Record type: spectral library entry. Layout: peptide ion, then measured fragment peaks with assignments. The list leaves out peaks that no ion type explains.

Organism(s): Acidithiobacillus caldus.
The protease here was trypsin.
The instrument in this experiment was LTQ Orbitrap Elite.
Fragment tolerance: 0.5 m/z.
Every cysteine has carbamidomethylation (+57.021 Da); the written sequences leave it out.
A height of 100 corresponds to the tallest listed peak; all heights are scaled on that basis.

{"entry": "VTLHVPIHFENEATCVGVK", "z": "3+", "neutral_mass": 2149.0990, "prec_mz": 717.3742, "mass": [449.8,451.3,550.4,587.3,613.0,650.7,663.3,695.8,708.8,734.4,760.5,792.4,800.9,850.9,863.4,918.9,953.0,977.4,978.5,1002.5,1106.5,1107.5,1253.6,1254.4], "abundance": [21,20,68,40,52,100,42,33,47,47,17,16,95,83,15,76,17,35,21,19,20,17,20,17], "ann": ["b8^2+","b4","b5","b10^2+","y16^3+","y17^3+","y6","y12^2+","b12^2+","y7","b7","y14-NH3^2+ or y14-H2O^2+","y14^2+","y15^2+","y8","y16^2+","b17^2+","y9","y9 13C","b18^2+","y10","y10 13C","y11","y11 13C"]}
Probability: 0.99

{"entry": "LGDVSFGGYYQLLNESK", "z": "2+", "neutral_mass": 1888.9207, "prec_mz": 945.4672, "mass": [477.3,590.4,703.5,831.6,994.7,1157.7,1214.7,1271.8,1272.8,1413.8,1418.8,1505.8,1506.8], "abundance": [32,21,30,40,58,27,54,100,34,36,46,62,22], "ann": ["y4","y5","y6","y7","y8","y9","y10","y11","y11 13C","b13","y12","y13","y13 13C"]}
Probability: 0.99

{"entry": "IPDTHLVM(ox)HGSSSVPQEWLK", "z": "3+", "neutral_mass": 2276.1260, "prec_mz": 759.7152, "mass": [602.9,722.1,730.4,751.4,800.5,801.0,882.5,899.6,976.5,986.6,1032.6,1034.1,1073.6,1160.7,1217.7], "abundance": [10,85,57,34,100,8,9,7,9,10,25,19,10,8,8], "ann": ["b11^2+","y19^3+","b14-H2O^2+","y13^2+","y6","y14^2+","y7-NH3","y7","y17^2+","y8","a9","y18^2+","y9","y10","y11"]}
Probability: 0.98